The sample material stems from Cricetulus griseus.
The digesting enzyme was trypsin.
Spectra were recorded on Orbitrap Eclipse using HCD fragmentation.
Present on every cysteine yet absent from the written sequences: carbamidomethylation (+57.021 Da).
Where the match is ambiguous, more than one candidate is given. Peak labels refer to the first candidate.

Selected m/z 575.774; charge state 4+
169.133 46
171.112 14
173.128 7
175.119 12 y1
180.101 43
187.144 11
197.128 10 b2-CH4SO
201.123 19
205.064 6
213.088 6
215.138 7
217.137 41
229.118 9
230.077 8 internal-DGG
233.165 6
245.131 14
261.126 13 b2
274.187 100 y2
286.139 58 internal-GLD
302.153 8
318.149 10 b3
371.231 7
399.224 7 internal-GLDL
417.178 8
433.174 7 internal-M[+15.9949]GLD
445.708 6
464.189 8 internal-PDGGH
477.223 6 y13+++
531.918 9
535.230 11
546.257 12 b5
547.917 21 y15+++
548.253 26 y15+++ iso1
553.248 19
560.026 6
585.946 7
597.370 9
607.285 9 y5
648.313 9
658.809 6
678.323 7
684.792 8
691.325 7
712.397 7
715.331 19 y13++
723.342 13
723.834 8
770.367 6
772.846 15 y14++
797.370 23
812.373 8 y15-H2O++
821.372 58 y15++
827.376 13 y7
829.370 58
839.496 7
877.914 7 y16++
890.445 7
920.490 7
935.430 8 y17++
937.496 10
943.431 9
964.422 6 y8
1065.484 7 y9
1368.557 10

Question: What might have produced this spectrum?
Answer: IM[+15.9949]GLDLPDGGHLTHGYMSDVR, 0.99

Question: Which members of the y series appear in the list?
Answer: y1, y2, y5, y7, y8, y9, y13, y14, y15, y16 and y17.